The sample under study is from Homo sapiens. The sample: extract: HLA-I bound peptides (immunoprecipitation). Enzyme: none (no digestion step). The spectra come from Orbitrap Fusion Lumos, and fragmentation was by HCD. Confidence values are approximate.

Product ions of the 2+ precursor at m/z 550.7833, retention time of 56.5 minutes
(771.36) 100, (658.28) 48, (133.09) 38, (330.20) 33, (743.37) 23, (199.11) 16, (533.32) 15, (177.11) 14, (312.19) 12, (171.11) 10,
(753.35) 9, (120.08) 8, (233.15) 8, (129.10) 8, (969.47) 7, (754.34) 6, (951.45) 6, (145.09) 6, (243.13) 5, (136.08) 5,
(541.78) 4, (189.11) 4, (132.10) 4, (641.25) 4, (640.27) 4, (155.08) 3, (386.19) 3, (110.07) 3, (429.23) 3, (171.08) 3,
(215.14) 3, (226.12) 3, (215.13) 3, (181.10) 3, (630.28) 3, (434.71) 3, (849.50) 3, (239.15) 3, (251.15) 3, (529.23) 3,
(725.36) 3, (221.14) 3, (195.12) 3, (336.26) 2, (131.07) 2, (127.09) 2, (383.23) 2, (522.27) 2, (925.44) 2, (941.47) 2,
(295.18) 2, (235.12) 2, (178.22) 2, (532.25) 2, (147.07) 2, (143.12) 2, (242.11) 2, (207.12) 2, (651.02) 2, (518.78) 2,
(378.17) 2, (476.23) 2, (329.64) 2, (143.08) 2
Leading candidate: QRDEELPTL
Confidence: secure
Modified residues: none
Chemical formula: C46H77N13O18
Theoretical neutral mass: 1099.5510 Da
Error: +1.0 ppm
Source protein: Phosphoinositide 3-kinase adapter protein 1 (PIK3AP1, Q6ZUJ8)
Measured neutral mass: 1099.552 Da
Order taken from the database: Q1-E4
Assignments: y1 (132.10) | int. PT-CO (171.11) | int. PT-H2O (181.10) | int. PT (199.11) | y2-H2O (215.14) | y2 (233.15) | int. EL (243.13) | y3-H2O (312.19) | b5 2+ (329.64) | y3 (330.20) | b6 2+ (386.19) | b7 2+ (434.71) | b8-H2O 2+ (476.23) | b4 (529.23) | prec-H2O 2+ (541.78) | a5 (630.28) | b5-H2O (640.27) | b5-NH3 (641.25) | b5 (658.28) | a6 (743.37) | b6-H2O (753.35) | b6-NH3 (754.34) | b6 (771.36) | a8 (941.47) | b8-H2O (951.45) | b8 (969.47)